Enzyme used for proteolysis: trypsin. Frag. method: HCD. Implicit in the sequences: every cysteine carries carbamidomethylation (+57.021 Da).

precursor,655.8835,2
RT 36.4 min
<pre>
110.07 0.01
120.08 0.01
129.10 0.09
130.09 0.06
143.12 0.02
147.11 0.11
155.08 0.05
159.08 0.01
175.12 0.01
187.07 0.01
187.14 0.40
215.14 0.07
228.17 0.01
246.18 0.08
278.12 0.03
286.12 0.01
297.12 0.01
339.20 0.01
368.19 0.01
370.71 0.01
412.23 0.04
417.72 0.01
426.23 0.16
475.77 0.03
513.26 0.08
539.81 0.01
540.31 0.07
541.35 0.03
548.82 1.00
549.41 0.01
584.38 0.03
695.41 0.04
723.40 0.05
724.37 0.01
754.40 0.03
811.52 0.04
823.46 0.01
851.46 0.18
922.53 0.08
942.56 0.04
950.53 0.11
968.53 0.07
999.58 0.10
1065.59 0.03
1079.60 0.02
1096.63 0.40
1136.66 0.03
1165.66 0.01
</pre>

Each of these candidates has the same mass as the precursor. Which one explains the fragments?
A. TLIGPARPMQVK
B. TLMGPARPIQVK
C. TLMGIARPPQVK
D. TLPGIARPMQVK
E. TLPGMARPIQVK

Option E: TLPGMARPIQVK. In terms of matched b and y ions, the counts are 6 for A, 8 for B, 6 for C, 8 for D and 10 for E.

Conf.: 99%
Fragment ions:
147.11 y1
246.18 y2
584.38 y5
811.52 y7
942.56 y8
999.58 y9
1096.63 y10
548.82 y10(2+)
215.14 b2
1065.59 b10
129.10 y1-18
130.09 y1-17
228.17 y2-18
1079.60 y10-17
540.31 y10-17(2+)
187.14 a2
155.08 internal PG
286.12 internal PGM
339.20 internal PIQ
513.26 internal PGMAR